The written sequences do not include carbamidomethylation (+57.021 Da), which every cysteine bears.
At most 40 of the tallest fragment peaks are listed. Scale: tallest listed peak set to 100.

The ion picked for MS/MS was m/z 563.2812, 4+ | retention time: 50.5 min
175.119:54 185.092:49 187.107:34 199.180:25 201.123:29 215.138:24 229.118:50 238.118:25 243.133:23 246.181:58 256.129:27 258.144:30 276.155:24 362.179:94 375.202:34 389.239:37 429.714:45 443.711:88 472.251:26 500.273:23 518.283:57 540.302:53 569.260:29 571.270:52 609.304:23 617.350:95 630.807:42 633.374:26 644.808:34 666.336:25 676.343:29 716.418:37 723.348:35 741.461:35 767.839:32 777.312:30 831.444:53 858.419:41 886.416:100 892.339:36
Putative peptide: VRTDHNYPTGFMDVVELEK
Estimated probability: 0.90
PTMs: none
Chemical formula: C99H152N26O32S
Theoretical neutral mass: 2249.0787 Da
Precursor error: +7.6 ppm
Explained intensity: 64%
Backbone bonds with an ion: 12 of 18
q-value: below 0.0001
Protein match: 40S ribosomal protein S4 (PHATRDRAFT_17324, B7FNY3)
Residues: 76-94
Species: Phaeodactylum tricornutum
Observed mass: 2249.096 Da
Order not fixed by the main ion series: V1-D4, P8-G10, E18-K19
Fragment annotation: 276.155 y2, 389.239 y3, 518.283 y4, 617.350 y5, 716.418 y6, 831.444 y7, 472.251 b4, 609.304 b5, 723.348 b6, 362.179 b6^2, 886.416 b7, 443.711 b7^2, 571.270 b10^2, 644.808 b11^2, 767.839 b13^2, 258.144 y2-18, 500.273 y4-18, 858.419 a7, 201.123 int(VE-28), 215.138 int(EL-28), 229.118 int(VE), 238.118 int(PTG-18), 243.133 int(EL), 256.129 int(PTG)

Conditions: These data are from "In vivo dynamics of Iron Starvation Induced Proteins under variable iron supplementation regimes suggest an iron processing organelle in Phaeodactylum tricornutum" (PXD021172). The sample under study is from Phaeodactylum tricornutum. The sample: material: cells. Digestion protease: trypsin. Which instrument? Q Exactive Plus.